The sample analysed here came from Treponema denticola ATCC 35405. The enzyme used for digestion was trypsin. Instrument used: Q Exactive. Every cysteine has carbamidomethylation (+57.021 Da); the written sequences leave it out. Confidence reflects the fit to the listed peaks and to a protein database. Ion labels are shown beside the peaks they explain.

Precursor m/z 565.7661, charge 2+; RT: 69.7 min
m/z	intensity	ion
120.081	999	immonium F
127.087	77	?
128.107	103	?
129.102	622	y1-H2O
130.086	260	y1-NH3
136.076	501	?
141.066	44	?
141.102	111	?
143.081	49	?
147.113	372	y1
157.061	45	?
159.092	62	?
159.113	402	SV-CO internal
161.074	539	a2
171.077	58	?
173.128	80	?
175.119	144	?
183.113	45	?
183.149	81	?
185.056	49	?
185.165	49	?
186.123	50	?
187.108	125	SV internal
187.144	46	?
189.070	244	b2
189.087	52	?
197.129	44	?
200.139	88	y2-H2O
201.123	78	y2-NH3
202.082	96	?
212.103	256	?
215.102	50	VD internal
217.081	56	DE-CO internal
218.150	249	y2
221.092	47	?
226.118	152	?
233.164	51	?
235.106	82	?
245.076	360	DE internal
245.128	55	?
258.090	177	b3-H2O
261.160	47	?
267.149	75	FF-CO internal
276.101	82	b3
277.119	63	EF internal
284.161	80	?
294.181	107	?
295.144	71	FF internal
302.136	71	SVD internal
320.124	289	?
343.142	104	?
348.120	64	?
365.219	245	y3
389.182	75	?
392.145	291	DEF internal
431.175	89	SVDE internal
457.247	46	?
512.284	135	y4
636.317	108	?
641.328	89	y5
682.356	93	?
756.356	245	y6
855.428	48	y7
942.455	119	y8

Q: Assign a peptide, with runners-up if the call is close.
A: GMSVDEFFAK - strong

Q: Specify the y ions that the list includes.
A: y1, y2, y3, y4, y5, y6, y7 and y8.